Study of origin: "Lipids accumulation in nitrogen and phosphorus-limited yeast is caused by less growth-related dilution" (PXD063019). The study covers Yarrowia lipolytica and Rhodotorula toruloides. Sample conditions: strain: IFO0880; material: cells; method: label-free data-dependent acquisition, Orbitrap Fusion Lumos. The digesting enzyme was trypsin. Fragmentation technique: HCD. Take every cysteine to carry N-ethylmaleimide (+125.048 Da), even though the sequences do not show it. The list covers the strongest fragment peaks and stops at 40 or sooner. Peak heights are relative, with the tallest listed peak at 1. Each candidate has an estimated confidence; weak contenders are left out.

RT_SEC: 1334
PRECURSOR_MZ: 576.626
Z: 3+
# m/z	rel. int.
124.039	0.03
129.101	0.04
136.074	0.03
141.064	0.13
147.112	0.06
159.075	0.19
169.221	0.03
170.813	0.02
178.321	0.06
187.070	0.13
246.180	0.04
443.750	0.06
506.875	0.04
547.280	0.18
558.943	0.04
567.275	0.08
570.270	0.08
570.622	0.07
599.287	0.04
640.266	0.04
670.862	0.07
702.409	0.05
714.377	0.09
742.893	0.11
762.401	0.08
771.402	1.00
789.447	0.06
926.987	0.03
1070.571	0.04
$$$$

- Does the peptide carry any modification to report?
  Modifications to report: none.

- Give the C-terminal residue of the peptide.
  K, lysine.

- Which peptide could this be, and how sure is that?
  - GEGGSNRPSPSGSGGVVVK	99%

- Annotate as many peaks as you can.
  147.112 y(1) +K | 246.180 y(2) +V | 702.409 y(8) | 789.447 y(9) +S | 443.750 y(10)++ +P | 1070.571 y(12) +PS | 670.862 y(14)++ +NR | 714.377 y(15)++ +S | 742.893 y(16)++ +G | 771.402 y(17)++ +G | 187.070 b(2) +GE | 129.101 y(1)-H2O | 762.401 y(17)-H2O++ | 159.075 a(2) | 570.622 precursor-H2O+++

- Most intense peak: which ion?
  The peak at m/z 771.402 belongs to y(17)++, i.e. the last 17 residues (GGSNRPSPSGSGGVVVK), charge 2+.